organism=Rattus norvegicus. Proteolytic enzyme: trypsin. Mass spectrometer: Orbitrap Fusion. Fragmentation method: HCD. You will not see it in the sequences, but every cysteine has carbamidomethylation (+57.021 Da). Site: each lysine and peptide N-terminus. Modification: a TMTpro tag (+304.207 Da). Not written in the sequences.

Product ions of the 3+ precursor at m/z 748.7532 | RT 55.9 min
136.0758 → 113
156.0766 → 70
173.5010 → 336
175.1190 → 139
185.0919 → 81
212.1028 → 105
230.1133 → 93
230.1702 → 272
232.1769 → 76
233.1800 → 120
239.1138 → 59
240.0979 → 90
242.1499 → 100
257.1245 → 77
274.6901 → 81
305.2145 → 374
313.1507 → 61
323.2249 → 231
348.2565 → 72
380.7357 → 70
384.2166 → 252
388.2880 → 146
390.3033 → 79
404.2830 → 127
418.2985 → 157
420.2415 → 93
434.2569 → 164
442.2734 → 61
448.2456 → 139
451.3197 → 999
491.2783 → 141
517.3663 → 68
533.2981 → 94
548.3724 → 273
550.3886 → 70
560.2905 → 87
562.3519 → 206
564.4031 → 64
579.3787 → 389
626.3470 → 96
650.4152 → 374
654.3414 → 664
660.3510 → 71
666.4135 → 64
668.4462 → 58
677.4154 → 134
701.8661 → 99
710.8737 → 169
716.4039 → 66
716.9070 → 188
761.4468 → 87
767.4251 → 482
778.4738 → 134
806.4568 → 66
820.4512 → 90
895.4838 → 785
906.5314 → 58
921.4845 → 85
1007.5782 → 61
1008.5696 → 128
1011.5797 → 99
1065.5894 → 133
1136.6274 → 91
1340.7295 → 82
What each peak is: y1 +K at 451.3197; y2 +Q at 579.3787; y3 +A at 650.4152; y4 +Q at 778.4738; y5 +Q at 906.5314; y6 +T at 1007.5782; b1 +E at 434.2569; b2 +G at 491.2783; b3 +Y at 654.3414; b4 +L at 767.4251; b5 +Q at 895.4838; b6 +I at 1008.5696; b7 +G at 1065.5894; b8 +A at 1136.6274; y2-NH3 at 562.3519; y4-NH3 at 761.4468; a3 at 626.3470; int TQ-H2O at 212.1028; int TQ at 230.1133; int LQ at 242.1499; int QQ at 257.1245; Imm-Y at 136.0758; whole tag at 305.2145
Top hit: EGYLQIGATTQQAQK
ID confidence: 0.99
Modified residues: only the fixed ones; Elemental formula: C86[13C]14H164N22[15N]4O31; Monoisotopic mass: 2243.2407 Da; Mass error: -1.3 ppm; Matched intensity: 55%; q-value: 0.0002; Measured neutral mass: 2243.238 Da; Order taken from the database: none